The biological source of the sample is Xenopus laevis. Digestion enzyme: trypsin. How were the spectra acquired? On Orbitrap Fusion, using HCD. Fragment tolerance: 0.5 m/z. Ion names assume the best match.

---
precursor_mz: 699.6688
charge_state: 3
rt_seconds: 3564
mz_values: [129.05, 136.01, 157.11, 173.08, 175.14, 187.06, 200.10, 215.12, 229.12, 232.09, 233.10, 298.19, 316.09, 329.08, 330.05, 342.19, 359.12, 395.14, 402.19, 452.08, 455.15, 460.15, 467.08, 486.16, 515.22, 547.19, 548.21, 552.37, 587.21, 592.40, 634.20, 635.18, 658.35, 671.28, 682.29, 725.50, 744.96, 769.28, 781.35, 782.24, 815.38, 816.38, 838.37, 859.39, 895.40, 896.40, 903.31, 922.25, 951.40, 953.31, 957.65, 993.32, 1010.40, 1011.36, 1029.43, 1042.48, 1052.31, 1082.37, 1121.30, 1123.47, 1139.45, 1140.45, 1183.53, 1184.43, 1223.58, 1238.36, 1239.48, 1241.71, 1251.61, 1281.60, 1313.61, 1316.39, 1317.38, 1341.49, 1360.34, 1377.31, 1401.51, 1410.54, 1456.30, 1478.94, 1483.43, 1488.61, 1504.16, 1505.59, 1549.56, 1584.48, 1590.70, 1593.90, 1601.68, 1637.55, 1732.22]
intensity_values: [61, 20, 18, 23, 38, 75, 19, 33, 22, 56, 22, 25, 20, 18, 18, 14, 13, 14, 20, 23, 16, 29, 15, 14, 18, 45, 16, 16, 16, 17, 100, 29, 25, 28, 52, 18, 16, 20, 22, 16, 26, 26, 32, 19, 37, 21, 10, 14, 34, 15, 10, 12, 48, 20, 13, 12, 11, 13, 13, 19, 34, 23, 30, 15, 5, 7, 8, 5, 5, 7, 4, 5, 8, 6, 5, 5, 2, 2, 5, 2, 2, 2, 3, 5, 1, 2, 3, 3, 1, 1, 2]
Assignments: 175.14 = y1 +R, 232.09 = y2 +G, 547.19 = y5 +SID, 634.20 = y6 +S, 781.35 = y7 +F, 895.40 = y8 +N, 1010.40 = y9 +D, 1139.45 = y10 +E, 1410.54 = y13 +ATV, 859.39 = b8, 157.11 = y1-H2O, 329.08 = y3-H2O, 1505.59 = y14-H2O, 460.15 = y4 or b4, 548.21 = y5 isotope, 635.18 = y6 isotope, 896.40 = y8 isotope, 1011.36 = y9 isotope, 1140.45 = y10 isotope
Possible sequences: {"AMKENLATVEDNFSSIDGR": "very high"}
Error: +0.1 ppm; Bonds covered: 10 of 18; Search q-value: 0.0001